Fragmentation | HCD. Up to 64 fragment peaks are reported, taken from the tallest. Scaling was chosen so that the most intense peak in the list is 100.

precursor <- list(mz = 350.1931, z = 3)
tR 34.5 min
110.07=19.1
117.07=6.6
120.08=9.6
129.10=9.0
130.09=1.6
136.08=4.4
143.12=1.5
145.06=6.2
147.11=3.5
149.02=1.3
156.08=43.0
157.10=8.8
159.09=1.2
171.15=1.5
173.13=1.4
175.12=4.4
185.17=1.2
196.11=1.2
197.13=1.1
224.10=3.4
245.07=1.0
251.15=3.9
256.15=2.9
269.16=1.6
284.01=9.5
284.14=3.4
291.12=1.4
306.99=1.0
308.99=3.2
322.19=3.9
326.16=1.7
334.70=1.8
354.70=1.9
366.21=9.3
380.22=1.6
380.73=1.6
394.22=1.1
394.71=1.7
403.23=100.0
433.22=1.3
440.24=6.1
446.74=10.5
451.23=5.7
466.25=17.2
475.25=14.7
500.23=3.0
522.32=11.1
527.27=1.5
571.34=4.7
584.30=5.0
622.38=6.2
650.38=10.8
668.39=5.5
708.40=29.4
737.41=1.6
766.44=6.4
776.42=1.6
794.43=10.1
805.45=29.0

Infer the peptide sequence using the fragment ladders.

The uncharged mass of the precursor at m/z 350.1931 (3+) is 1047.557 Da.

Reading the y ions from the C-terminus, with water plus a proton (19.018) as the start:
y1 156.08: +137.06 = H
y2 269.16: +113.08 = L/I
y3 366.21: +97.05 = P
y4 522.32: +156.11 = R
y5 708.40: +186.08 = W
y6 805.45: +97.05 = P
The gap from the last y ion to the whole peptide (MH+) is 243.11, which corresponds to maybe D + K, or G + W, or R + S; order not shown

Result: {243.11}PWRPLH, incomplete where a mass is shown. L = Leu or Ile.

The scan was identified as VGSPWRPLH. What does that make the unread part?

Gap 243.11 -> VGS (243.122)
Whole peptide: calculated 1047.561 Da, measured 1047.557.

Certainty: high, 99%
Annotation: 110.07 H immonium; 117.07 GS-CO internal; 129.10 a2+; 145.06 GS internal; 156.08 y1+; 157.10 b2+; 159.09 W immonium; 251.15 y2-H2O+; 256.15 PW-CO internal; 269.16 y2+; 284.14 PW internal; 354.70 y5++; 366.21 y3+; 394.71 y6-NH3++; 403.23 y6++; 440.24 PWR internal; 446.74 y7++; 466.25 y8-H2O++; 475.25 y8++; 522.32 y4+; 527.27 SPWR internal; 650.38 PWRPL internal; 708.40 y5+; 805.45 y6+